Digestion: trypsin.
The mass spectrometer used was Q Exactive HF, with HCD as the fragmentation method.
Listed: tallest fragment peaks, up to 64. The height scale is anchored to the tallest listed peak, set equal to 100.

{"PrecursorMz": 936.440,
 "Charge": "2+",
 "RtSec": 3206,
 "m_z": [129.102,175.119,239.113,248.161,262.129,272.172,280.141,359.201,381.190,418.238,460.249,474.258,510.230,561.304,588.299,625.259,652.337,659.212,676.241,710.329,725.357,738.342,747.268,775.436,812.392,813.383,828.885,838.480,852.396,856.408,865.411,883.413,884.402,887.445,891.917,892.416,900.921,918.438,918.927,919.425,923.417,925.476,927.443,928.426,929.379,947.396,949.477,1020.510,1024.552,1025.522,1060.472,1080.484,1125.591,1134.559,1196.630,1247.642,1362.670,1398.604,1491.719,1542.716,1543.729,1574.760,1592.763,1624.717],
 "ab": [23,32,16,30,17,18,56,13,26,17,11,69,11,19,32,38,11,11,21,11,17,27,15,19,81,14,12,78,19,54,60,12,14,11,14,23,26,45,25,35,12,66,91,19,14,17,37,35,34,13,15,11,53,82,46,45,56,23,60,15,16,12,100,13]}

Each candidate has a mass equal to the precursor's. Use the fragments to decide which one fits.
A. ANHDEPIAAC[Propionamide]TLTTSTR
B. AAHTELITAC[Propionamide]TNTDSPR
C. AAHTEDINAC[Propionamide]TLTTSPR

Answer: C, AAHTEDINAC[Propionamide]TLTTSPR.

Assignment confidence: highly likely, 90%
Peak identities:
mz,ion
175.119,y1
239.113,internal HT
262.129,b3-H2O
272.172,y2
280.141,b3
359.201,y3
381.190,b4
460.249,y4
510.230,b5
561.304,y5
625.259,b6
738.342,b7
775.436,y7
852.396,b8
856.408,y15-H2O 2+
865.411,y15 2+
891.917,y16-H2O 2+
892.416,y16-NH3 2+
900.921,y16 2+
923.417,b9
927.443,precursor-H2O 2+
949.477,y8
1020.510,y9
1134.559,y10
1247.642,y11
1362.670,y12
1491.719,y13
1574.760,y14-H2O
1592.763,y14